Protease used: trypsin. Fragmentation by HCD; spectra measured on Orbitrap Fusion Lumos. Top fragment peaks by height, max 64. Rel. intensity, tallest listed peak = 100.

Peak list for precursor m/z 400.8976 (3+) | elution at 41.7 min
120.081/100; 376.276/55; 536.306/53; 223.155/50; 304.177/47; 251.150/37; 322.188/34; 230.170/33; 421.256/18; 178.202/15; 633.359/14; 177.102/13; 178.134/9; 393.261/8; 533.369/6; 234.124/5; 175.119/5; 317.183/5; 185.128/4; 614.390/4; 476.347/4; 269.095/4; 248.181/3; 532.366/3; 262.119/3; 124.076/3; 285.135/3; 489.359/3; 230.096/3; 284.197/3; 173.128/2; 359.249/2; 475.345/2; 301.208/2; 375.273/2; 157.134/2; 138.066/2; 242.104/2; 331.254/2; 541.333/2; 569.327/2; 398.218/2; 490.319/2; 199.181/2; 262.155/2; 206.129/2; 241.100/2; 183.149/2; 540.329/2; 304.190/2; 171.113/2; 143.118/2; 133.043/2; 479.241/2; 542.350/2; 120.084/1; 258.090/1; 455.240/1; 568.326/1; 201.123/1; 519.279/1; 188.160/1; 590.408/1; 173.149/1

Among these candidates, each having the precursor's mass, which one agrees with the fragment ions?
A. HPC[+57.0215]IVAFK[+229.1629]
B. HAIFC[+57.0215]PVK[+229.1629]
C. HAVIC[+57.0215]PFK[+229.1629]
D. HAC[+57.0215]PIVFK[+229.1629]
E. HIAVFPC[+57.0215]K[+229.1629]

It is E, HIAVFPC[+57.0215]K[+229.1629].

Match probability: 99%
Peak identities: 120.08 = F immonium; 133.04 = C(cam) immonium; 143.12 = int(AV-CO); 157.13 = int(IA-CO); 171.11 = int(AV); 185.13 = int(IA); 223.16 = a2; 230.10 = int(PC[+57.0215]-CO); 230.17 = tag ion; 251.15 = b2; 258.09 = int(PC[+57.0215]); 284.20 = int(IAV); 304.18 = b3-H2O; 317.18 = y3 2+; 322.19 = b3; 359.25 = y1-NH3; 376.28 = y1; 393.26 = a4; 421.26 = b4; 519.28 = y2-NH3; 536.31 = y2; 540.33 = a5; 568.33 = b5; 633.36 = y3